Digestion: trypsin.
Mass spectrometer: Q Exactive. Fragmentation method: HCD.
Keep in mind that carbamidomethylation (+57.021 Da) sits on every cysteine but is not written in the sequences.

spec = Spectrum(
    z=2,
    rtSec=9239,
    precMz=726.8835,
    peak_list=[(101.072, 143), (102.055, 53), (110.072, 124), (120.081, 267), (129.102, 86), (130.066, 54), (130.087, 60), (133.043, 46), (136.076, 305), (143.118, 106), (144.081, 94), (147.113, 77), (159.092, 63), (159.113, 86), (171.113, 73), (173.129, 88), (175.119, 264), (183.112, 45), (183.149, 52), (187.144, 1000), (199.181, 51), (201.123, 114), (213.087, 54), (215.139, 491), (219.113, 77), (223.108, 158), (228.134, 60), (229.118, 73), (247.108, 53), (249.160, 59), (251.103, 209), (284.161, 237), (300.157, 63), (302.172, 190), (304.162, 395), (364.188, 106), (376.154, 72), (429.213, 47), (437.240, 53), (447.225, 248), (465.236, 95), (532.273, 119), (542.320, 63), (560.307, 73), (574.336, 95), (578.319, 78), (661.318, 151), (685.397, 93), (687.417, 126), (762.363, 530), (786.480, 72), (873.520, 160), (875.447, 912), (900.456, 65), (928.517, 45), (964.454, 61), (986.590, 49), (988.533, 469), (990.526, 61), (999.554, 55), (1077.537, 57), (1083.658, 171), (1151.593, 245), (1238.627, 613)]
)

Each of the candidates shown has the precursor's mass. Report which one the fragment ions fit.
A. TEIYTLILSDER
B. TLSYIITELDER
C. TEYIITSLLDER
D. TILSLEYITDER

B: TLSYIITELDER. b and y ions matched to peaks: 2 for A, 13 for B, 3 for C and 4 for D.

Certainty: 99%
Peak annotations: 102.055 imm(E), 136.076 imm(Y), 173.129 int(LS-CO), 175.119 y1, 183.112 int(LS-H2O), 187.144 a2, 201.123 int(LS), 215.139 b2, 223.108 int(SY-CO), 229.118 int(LD), 251.103 int(SY), 284.161 b3-H2O, 302.172 b3, 304.162 y2, 364.188 int(LSY), 437.240 a4, 447.225 b4-H2O, 465.236 b4, 532.273 y4, 560.307 b5-H2O, 578.319 b5, 661.318 y5, 762.363 y6, 875.447 y7, 988.533 y8, 1151.593 y9, 1238.627 y10